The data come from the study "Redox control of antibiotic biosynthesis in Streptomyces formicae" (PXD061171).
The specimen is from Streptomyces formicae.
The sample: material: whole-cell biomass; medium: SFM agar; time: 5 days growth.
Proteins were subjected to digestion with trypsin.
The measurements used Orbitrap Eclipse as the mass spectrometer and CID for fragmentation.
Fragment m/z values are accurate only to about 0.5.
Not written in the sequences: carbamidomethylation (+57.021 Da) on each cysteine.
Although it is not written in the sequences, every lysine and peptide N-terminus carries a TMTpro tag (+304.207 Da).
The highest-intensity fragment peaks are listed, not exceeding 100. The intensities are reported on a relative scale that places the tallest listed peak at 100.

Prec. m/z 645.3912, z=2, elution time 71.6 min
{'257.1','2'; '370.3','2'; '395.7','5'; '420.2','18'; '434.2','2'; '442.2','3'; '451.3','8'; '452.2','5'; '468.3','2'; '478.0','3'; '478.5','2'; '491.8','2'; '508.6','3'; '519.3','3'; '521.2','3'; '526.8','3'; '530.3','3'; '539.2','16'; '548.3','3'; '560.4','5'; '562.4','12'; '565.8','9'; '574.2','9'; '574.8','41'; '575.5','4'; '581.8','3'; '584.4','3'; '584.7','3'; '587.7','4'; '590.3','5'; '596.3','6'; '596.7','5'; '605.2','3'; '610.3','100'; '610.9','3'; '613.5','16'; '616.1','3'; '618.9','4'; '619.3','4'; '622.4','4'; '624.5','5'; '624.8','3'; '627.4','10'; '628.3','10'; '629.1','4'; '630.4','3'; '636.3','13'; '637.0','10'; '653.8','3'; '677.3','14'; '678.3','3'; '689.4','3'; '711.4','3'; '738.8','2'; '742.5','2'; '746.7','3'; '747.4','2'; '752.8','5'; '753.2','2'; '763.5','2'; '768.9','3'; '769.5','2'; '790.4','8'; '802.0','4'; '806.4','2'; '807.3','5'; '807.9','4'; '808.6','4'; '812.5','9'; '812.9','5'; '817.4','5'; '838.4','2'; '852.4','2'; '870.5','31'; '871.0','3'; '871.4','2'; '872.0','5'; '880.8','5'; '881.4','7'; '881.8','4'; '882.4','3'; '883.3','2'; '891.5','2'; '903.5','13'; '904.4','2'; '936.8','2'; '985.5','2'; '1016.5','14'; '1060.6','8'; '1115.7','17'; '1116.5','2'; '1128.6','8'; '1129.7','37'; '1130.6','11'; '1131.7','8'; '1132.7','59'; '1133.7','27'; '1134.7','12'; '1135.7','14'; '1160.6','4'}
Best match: DQELLLVR (very high)
Formula: C51[13C]7H101N13[15N]2O17
Error: +0.2 ppm
Share of listed intensity explained: 20%
Cleavages seen: 7 of 7
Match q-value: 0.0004
Observed mass: 1288.768 Da
Fragment annotation:
m/z 370.3: y3-NH3
m/z 420.2: b1
m/z 530.3: b2-H2O
m/z 548.3: b2
m/z 613.5: y5
m/z 636.3: precursor-H2O²⁺
m/z 677.3: b3
m/z 678.3: b3 isotope
m/z 790.4: b4
m/z 870.5: y7
m/z 903.5: b5
m/z 904.4: b5 isotope
m/z 1016.5: b6
m/z 1115.7: b7
m/z 1116.5: b7 isotope